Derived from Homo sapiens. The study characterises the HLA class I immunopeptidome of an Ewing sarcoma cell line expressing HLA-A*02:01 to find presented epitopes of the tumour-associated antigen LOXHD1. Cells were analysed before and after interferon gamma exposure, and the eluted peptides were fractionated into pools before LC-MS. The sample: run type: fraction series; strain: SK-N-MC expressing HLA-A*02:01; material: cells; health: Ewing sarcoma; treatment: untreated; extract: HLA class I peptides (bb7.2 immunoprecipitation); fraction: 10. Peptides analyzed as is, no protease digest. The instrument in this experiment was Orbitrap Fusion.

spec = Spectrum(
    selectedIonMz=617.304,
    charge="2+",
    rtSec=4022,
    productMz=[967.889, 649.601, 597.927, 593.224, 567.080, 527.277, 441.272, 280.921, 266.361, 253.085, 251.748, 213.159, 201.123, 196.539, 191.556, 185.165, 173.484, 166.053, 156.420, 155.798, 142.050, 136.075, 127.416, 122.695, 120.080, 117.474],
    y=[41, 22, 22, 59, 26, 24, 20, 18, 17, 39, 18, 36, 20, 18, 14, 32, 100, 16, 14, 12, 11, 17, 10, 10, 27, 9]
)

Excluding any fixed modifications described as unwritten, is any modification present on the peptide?
Yes, it bears oxidation on M11.

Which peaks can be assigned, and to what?
mz,ion
593.224,y5
253.085,y2
213.159,b2
185.165,a2
441.272,b4
166.053,y1

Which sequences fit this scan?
{"VLLDVTPDQSM(+15.99)": "99%"}

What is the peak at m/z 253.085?
m/z 253.085: y2, the last 2 residues (SM), charge 1+.

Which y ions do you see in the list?
y1, y2 and y5.

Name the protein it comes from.
Isoleucine--tRNA ligase, cytoplasmic (IARS1, P41252), residues 971 to 981.